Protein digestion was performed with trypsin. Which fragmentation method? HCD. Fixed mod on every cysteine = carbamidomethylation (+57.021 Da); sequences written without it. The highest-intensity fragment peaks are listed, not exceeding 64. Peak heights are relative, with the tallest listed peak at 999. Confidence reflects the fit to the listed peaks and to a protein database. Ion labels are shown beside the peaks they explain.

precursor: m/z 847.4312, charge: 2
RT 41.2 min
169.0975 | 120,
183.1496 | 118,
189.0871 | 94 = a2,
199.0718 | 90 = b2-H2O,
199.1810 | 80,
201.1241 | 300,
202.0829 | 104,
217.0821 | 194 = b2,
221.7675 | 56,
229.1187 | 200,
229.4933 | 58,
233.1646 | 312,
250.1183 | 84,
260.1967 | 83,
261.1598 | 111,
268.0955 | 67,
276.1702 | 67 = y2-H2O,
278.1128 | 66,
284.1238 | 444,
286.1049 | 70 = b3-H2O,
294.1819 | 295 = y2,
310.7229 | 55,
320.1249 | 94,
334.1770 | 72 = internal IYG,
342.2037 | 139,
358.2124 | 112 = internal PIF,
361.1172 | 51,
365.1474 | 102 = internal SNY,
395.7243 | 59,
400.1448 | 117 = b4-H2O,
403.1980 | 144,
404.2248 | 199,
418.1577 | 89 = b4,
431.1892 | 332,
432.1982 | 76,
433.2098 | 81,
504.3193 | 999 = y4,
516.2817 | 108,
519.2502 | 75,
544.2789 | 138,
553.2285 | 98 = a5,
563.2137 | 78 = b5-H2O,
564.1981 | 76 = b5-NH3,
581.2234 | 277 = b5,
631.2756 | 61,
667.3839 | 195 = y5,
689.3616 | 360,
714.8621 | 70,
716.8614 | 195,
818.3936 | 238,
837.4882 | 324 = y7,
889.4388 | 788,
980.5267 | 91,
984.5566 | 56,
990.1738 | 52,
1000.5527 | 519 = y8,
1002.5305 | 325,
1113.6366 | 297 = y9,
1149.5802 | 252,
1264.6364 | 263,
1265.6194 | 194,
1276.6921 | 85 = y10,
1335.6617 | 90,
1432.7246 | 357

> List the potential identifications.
{"DTSNYIYGLYPIFK": "99%"}

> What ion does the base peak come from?
The peak at m/z 504.3193 belongs to y4, i.e. the last 4 residues (PIFK), charge 1+.